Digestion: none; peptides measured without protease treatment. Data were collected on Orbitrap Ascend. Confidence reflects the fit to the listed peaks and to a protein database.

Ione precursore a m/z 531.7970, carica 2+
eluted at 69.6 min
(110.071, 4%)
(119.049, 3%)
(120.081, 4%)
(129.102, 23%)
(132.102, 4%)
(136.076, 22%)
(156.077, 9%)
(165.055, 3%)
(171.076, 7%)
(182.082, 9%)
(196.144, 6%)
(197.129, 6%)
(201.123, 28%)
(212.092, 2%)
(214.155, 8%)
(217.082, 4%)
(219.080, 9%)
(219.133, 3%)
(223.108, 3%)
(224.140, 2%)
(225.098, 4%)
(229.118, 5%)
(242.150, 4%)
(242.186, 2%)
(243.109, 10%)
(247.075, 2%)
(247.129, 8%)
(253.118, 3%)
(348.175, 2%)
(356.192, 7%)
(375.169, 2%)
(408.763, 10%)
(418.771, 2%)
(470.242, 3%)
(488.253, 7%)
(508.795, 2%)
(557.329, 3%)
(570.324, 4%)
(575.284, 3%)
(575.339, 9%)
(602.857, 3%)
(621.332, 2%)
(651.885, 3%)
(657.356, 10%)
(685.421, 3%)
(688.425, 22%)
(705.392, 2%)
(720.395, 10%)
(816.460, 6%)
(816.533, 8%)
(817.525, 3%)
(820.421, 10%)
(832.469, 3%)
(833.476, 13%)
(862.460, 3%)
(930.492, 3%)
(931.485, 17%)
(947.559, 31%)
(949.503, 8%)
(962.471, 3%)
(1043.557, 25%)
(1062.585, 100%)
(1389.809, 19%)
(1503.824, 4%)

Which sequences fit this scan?
DMKIKVTDL
Match probability: 0.99

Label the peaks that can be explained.
- 1062.585: p
- 947.559: y8
- 688.425: y6
- 931.485: b8
- 408.763: y7++
- 219.080: a2
- 575.339: y5
- 247.129: y2
- 488.253: b4
- 816.460: b7
- 229.118: y2-H2O
- 132.102: y1
- 470.242: b4-H2O
- 557.329: y5-H2O
- 375.169: b3
- 348.175: y3
- 247.075: b2
Likely co-fragmented peptide: QLYSTILSH, 2+, precursor 531.29. Ions: y1 156.077, b2 242.150, y2 243.109, y3 356.192, y5 570.324, y6 657.356, y7 820.421